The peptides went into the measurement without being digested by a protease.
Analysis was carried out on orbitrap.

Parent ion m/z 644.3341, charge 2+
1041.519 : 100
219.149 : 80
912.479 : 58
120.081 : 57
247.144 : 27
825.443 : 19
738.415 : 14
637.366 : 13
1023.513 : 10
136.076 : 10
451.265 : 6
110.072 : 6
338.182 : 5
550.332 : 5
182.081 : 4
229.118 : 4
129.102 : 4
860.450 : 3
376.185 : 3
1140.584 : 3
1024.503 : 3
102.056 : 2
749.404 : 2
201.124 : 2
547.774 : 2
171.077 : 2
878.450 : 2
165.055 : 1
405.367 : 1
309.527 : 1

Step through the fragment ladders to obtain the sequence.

Precursor at m/z 644.3341 and 2+, hence neutral mass 1286.654 Da.

Beginning at water plus a proton (19.018), read the y ions from the C-terminus:
y1 182.081: +163.063 = Y
y2 338.182: +156.101 = R
y3 451.265: +113.083 = L/I
y4 550.332: +99.067 = V
y5 637.366: +87.034 = S
y6 738.415: +101.049 = T
y7 825.443: +87.028 = S
y8 912.479: +87.036 = S
y9 1041.519: +129.040 = E
y10 1140.584: +99.065 = V
Whole peptide (MH+) minus the last y ion: 147.08 = F

For the b series, read from the N-terminus and start from a proton (1.007):
b2 247.144: +246.137 = a gap, perhaps F + V
b3 376.185: +129.041 = E

FVESSTSVLRY is the matched peptide, and its calculated mass is 1286.651 Da. Note that the steps do not separate L from I.

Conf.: 99%
Ions assigned: 102.056 is imm. E, 120.081 is imm. F, 136.076 is imm. Y, 182.081 is y1, 201.124 is internal VE-28, 219.149 is a2, 229.118 is internal VE, 247.144 is b2, 338.182 is y2, 376.185 is b3, 451.265 is y3, 550.332 is y4, 637.366 is y5, 738.415 is y6, 825.443 is y7, 912.479 is y8, 1023.513 is y9-18, 1024.503 is y9-17, 1041.519 is y9, 1140.584 is y10